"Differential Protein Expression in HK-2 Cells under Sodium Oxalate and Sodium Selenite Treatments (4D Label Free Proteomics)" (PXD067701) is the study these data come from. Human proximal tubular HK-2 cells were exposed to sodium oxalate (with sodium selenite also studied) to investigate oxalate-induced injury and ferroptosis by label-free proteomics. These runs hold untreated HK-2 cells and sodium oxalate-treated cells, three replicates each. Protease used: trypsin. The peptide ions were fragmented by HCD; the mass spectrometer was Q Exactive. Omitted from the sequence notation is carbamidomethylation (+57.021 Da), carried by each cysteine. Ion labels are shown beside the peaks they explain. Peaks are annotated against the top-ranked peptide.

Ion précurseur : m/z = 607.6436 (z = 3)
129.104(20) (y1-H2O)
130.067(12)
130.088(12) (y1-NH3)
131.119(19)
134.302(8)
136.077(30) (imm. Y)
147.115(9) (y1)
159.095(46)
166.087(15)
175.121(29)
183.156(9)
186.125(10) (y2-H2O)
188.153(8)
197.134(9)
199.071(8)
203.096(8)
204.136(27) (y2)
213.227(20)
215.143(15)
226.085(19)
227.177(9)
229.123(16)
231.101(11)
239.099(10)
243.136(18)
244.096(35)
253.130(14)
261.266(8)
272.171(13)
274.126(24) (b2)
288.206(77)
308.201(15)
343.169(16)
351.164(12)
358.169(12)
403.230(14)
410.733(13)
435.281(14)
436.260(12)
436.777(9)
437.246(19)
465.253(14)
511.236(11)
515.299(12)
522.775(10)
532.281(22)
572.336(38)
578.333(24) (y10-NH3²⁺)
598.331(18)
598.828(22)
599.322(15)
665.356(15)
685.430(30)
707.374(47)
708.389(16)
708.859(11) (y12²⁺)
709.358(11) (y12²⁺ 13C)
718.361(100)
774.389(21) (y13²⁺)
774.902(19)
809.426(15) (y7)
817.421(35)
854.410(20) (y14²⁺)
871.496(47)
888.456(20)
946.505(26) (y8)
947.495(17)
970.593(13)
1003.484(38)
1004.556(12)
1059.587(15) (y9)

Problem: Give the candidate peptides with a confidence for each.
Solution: ICMEDLIHEIYTVGK
Posterior probability: 99%
Alternative assignments: -

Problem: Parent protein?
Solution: Large ribosomal subunit protein uL30 (RPL7, P18124), residues 185 to 199.

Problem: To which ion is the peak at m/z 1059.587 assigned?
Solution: m/z: 1059.587 | Ion: y9 | Description: the last 9 residues (IHEIYTVGK), charge 1+

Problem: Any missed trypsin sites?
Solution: No missed cleavages.